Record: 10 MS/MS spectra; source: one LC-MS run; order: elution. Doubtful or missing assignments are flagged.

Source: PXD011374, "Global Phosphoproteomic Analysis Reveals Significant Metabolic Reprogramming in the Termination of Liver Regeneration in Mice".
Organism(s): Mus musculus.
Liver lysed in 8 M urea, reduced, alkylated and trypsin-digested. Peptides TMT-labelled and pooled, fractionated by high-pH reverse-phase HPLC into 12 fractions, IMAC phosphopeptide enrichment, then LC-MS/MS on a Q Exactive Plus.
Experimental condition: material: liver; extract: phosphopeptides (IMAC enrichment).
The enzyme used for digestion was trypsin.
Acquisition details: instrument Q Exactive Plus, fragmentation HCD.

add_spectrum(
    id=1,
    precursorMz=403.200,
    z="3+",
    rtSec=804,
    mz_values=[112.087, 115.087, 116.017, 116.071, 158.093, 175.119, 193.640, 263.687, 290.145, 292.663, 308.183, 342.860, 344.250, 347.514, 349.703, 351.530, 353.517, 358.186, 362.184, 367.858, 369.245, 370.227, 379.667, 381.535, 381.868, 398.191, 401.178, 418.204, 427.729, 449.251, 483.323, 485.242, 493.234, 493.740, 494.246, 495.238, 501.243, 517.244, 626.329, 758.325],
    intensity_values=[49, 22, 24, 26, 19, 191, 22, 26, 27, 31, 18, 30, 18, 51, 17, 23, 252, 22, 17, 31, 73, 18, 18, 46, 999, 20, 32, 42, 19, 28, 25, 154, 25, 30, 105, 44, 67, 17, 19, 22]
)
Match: (tmt)-RPC(cam)M(ox)QDR
Est. probability: 90%
Mods: a TMT 6/10/11-plex tag on the N-terminus, carbamidomethylation on C3 and oxidation on M4 | Bond coverage: 5 of 6 | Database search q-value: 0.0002
Peak labels: 175.119 is y1, 290.145 is y2, 418.204 is y3, 193.640 is b1++, 483.323 is b2, 517.244 is b6++, 158.093 is y1-NH3, 401.178 is y3-NH3, 501.243 is y4-CH4SO, 758.325 is y6-CH4SO, 626.329 is b3-NH3, 381.868 is p-CH4SO+++, 112.087 is imm. R-NH3

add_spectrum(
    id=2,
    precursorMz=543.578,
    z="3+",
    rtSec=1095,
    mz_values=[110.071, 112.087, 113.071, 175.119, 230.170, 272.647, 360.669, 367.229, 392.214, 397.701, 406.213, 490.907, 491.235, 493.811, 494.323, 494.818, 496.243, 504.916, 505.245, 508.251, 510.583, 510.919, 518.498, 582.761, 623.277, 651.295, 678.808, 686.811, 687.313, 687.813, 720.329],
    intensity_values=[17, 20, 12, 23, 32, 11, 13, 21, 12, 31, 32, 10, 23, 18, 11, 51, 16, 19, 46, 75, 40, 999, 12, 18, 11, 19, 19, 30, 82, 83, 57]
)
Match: (tmt)-HC(cam)QRPDTYS(ph)R
Est. probability: 60%
Not ruled out: (tmt)-HC(cam)QRPDT(ph)YSR (confidence 40%)
Organism: Mus musculus
Peak labels (best match): 175.119 is y1, 367.229 is b1, 406.213 is b4++, 508.251 is y4-H3PO4, 623.277 is y5-H3PO4, 720.329 is y6-H3PO4, 360.669 is y6-H3PO4++, 582.761 is y9-H3PO4++, 397.701 is b4-NH3++, 678.808 is b9-H3PO4++, 510.919 is p-H3PO4+++, 110.071 is imm. H, 112.087 is imm. R-NH3, 230.170 is whole tag

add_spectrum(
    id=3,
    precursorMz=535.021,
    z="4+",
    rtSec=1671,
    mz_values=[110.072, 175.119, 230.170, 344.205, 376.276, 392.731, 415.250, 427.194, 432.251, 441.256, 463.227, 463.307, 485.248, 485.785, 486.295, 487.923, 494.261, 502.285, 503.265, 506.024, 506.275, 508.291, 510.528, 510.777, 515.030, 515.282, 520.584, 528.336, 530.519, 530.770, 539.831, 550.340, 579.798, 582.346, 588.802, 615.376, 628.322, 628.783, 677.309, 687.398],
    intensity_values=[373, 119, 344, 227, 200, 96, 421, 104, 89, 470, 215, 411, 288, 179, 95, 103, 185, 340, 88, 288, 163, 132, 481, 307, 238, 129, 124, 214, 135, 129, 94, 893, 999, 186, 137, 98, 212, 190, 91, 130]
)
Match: (tmt)-NALSSC(cam)GRT(ph)PPHSSK(tmt)
Est. probability: 80%
Not ruled out: (tmt)-NALSS(ph)C(cam)GRTPPHSSK(tmt) (confidence 15%)
Organism: Mus musculus
Peak labels (best match): 376.276 is y1, 463.307 is y2, 550.340 is y3, 687.398 is y4, 344.205 is y4++, 392.731 is y5++, 441.256 is y6++, 415.250 is b2, 528.336 is b3, 615.376 is b4, 628.783 is b9++, 677.309 is b10++, 432.251 is y6-H2O++, 579.798 is b9-H3PO4++, 628.322 is b10-H3PO4++, 510.528 is p-H3PO4++++, 530.519 is p-H2O++++, 530.770 is p-NH3++++, 110.072 is imm. H, 230.170 is whole tag, 510.777 is p-H3PO4++++ isotope

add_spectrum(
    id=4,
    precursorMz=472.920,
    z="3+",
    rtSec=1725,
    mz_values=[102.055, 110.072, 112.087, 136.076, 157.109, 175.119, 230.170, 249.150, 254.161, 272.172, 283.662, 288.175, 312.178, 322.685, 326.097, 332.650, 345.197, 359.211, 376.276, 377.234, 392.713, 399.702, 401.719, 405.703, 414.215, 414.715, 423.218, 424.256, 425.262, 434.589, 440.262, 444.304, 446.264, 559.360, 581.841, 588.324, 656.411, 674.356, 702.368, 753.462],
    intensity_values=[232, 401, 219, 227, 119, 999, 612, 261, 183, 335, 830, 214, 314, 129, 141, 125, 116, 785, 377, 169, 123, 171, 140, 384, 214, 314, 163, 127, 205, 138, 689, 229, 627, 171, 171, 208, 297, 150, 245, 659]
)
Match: (tmt)-FLNLSS(ph)TGIR
Est. probability: 45%
Not ruled out: (tmt)-FLNLS(ph)STGIR (confidence 45%)
Organism: Mus musculus
Peak labels (best match): 175.119 is y1, 446.264 is y4, 377.234 is b1, 157.109 is y1-H2O, 440.262 is p-H3PO4+++, 112.087 is imm. R-NH3, 230.170 is whole tag

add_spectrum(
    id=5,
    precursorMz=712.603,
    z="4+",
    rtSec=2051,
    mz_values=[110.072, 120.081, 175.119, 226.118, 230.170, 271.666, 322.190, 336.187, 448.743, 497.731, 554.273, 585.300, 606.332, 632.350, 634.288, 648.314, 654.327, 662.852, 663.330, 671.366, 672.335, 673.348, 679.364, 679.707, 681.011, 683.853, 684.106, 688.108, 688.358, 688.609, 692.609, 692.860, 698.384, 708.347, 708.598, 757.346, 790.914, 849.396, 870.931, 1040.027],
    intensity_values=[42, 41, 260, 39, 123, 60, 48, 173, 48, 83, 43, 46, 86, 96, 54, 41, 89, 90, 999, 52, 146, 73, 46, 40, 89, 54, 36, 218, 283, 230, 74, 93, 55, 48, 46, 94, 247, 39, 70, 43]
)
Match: (tmt)-RSS(ph)EPQLC(cam)PGNTPK(tmt)PPGESDR
Est. probability: 50%
Not ruled out: (tmt)-RS(ph)SEPQLC(cam)PGNTPK(tmt)PPGESDR (confidence 40%)
Organism: Mus musculus
Peak labels (best match): 175.119 is y1, 757.346 is y7, 606.332 is y9++, 790.914 is y13++, 870.931 is y14++, 1040.027 is y17++, 497.731 is b6++, 554.273 is b7++, 634.288 is b8++, 271.666 is b3-H3PO4++, 671.366 is b4-H3PO4, 336.187 is b4-H3PO4++, 448.743 is b6-H3PO4++, 585.300 is b8-H3PO4++, 688.108 is p-H3PO4++++, 708.347 is p-NH3++++, 230.170 is whole tag, 688.358 is p-H3PO4++++ isotope, 688.609 is p-H3PO4++++ 2nd isotope, 708.598 is p-NH3++++ isotope

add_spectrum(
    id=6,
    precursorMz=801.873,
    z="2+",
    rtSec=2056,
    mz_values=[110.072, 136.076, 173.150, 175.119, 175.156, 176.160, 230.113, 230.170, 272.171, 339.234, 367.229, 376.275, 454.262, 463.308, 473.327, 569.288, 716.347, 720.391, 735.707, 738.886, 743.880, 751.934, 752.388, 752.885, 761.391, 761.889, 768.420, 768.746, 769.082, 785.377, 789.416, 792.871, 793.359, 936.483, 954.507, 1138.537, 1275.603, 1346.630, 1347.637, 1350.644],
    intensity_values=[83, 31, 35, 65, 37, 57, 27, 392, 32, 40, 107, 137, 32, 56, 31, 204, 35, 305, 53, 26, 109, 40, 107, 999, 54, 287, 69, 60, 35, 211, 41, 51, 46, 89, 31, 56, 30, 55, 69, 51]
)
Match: (tmt)-HSDFS(ph)PC(cam)SK(tmt)
Est. probability: 99%
Mods: a TMT 6/10/11-plex tag on the N-terminus, phosphorylation on S5, carbamidomethylation on C7 and a TMT 6/10/11-plex tag on K9 | Bond coverage: 6 of 8 | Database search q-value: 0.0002 | Organism: Mus musculus
Peak labels: 376.275 is y1, 463.308 is y2, 720.391 is y4, 367.229 is b1, 454.262 is b2, 569.288 is b3, 789.416 is y5-H3PO4, 936.483 is y6-H3PO4, 1138.537 is y8-H3PO4, 785.377 is b5-H3PO4, 339.234 is a1, 752.885 is p-H3PO4++, 792.871 is p-H2O++, 793.359 is p-NH3++, 110.072 is imm. H, 230.170 is whole tag

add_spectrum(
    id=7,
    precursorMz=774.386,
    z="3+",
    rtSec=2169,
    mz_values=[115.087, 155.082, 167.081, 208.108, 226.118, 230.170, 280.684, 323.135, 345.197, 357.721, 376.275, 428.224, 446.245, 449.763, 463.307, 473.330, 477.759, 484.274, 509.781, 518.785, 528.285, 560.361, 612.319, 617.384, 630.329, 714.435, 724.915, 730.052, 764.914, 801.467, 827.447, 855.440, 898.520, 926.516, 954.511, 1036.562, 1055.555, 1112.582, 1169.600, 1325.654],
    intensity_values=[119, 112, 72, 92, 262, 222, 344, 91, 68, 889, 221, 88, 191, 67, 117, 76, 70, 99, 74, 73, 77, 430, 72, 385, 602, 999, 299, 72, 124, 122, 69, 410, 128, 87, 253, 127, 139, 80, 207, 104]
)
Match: (tmt)-DTPSPQVTGGSS(ph)PSPGPSK(tmt)
Est. probability: 95%
Mods: a TMT 6/10/11-plex tag on the N-terminus, phosphorylation on S12 and a TMT 6/10/11-plex tag on K19 | Bond coverage: 15 of 18 | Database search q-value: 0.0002 | Organism: Mus musculus
Peak labels: 376.275 is y1, 463.307 is y2, 560.361 is y3, 280.684 is y3++, 617.384 is y4, 714.435 is y5, 357.721 is y5++, 801.467 is y6, 898.520 is y7, 449.763 is y7++, 345.197 is b1, 446.245 is b2, 630.329 is b4, 855.440 is b6, 954.511 is b7, 1055.555 is b8, 1112.582 is b9, 1169.600 is b10, 484.274 is y8-H3PO4++, 612.319 is b4-H2O, 1325.654 is b12-H3PO4, 827.447 is a6, 926.516 is a7, 155.082 is internal PG, 226.118 is internal PQ, 230.170 is whole tag

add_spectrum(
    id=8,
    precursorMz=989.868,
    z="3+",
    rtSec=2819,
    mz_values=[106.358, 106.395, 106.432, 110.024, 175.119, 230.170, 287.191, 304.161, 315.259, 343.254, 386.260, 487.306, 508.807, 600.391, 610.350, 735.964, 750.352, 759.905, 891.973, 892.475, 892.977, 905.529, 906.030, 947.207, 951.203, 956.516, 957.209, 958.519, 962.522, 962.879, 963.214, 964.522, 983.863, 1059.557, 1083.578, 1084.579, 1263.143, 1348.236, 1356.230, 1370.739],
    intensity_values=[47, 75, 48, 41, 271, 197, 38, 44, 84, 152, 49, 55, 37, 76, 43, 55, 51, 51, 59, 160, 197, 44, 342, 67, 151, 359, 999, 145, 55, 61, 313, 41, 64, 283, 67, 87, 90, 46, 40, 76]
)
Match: (tmt)-GVTIPYRPK(tmt)PSSS(ph)PVIFAGGQDR
Est. probability: 75%
Not ruled out: (tmt)-GVTIPYRPK(tmt)PSS(ph)SPVIFAGGQDR (confidence 5%); (tmt)-GVTIPYRPK(tmt)PS(ph)SSPVIFAGGQDR (confidence 5%)
Organism: Mus musculus
Peak labels (best match): 175.119 is y1, 750.352 is y7, 1059.557 is y10, 287.191 is b1, 386.260 is b2, 487.306 is b3, 600.391 is b4, 508.807 is b7++, 735.964 is b9++, 906.030 is b13-H3PO4++, 957.209 is p-H3PO4+++, 983.863 is p-H2O+++, 230.170 is whole tag

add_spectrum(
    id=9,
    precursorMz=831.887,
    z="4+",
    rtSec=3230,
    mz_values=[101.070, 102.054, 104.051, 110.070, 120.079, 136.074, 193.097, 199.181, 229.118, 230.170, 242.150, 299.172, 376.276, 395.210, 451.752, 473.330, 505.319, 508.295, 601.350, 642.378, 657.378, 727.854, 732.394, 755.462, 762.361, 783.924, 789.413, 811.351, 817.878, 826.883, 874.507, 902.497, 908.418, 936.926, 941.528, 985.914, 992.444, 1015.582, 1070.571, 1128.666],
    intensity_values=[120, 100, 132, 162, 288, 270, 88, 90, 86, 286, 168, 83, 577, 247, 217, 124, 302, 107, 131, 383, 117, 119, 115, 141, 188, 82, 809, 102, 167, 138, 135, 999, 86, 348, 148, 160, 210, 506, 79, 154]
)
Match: (tmt)-VQSGMGLILQGYES(ph)GS(ph)EEEGEIHEK(tmt)
Est. probability: 98%
Mods: a TMT 6/10/11-plex tag on the N-terminus, phosphorylation on S14, phosphorylation on S16 and a TMT 6/10/11-plex tag on K25 | Bond coverage: 12 of 24
Peak labels: 376.276 is y1, 505.319 is y2, 642.378 is y3, 755.462 is y4, 941.528 is y6, 1070.571 is y7, 601.350 is b4, 732.394 is b5, 789.413 is b6, 902.497 is b7, 1015.582 is b8, 1128.666 is b9, 727.854 is y11-H3PO4++, 811.351 is y12-H3PO4++, 985.914 is y15-H3PO4++, 874.507 is a7, 242.150 is internal LQ, 299.172 is internal LQG, 101.070 is imm. Q, 102.054 is imm. E, 104.051 is imm. M, 110.070 is imm. H, 136.074 is imm. Y, 230.170 is whole tag

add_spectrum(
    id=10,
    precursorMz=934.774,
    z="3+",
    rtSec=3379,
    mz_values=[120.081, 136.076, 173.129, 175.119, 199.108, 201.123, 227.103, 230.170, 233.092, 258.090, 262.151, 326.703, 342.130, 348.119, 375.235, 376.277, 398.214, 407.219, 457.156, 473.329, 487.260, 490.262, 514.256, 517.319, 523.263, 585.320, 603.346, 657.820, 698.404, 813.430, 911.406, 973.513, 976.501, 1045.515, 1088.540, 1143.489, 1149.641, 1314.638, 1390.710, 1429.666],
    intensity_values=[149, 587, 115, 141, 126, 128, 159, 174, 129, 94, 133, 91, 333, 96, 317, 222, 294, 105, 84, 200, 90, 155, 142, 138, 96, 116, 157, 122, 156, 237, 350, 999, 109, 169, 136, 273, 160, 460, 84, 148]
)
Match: (tmt)-GAGTS(ph)LDYSLVDPEDPC(cam)ILDISR
Est. probability: 75%
Not ruled out: (tmt)-GAGT(ph)SLDYSLVDPEDPC(cam)ILDISR (confidence 20%)
Organism: Mus musculus
Peak labels (best match): 175.119 is y1, 262.151 is y2, 375.235 is y3, 490.262 is y4, 603.346 is y5, 973.513 is y8, 487.260 is y8++, 1088.540 is y9, 1314.638 is y11, 657.820 is y11++, 1429.666 is y12, 911.406 is b7, 585.320 is b5-H3PO4, 698.404 is b6-H3PO4, 813.430 is b7-H3PO4, 976.501 is b8-H3PO4, 1143.489 is b9-H2O, 1390.710 is b12-H3PO4, 173.129 is internal SL-CO, 199.108 is internal PE-CO, 201.123 is internal SL, 227.103 is internal PE, 258.090 is internal PC(cam), 342.130 is internal DPE, 457.156 is internal DPED, 136.076 is imm. Y, 230.170 is whole tag